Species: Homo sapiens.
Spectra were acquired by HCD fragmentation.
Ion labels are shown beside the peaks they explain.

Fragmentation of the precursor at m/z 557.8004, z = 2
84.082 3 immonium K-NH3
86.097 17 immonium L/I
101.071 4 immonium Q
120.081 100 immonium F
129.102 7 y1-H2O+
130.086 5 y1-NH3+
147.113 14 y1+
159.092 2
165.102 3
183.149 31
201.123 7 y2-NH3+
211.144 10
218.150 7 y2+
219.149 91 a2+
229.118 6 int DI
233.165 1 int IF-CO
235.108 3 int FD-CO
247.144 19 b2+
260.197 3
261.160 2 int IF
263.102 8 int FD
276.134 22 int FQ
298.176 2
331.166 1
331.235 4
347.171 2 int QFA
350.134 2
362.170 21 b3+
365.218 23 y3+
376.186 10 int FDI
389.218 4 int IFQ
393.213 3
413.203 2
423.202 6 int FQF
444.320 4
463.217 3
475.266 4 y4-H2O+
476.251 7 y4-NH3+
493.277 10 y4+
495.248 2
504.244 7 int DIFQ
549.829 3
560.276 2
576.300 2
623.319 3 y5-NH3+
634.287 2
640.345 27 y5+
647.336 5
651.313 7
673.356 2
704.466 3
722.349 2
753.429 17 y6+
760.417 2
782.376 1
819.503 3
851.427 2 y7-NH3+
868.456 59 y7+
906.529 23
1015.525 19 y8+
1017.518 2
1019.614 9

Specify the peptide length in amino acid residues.
Peptide length = 9 residues.

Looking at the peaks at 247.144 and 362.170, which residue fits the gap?
Gap of 115.026 observed, consistent with residue mass 115.027 for aspartate (D).

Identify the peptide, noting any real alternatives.
VFDIFQFAK, 0.99

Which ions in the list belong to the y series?
y1, y2, y3, y4, y5, y6, y7 and y8.

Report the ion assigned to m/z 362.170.
The ion b3+ gives the peak at m/z 362.170; it corresponds to the first 3 residues (VFD), charge 1+.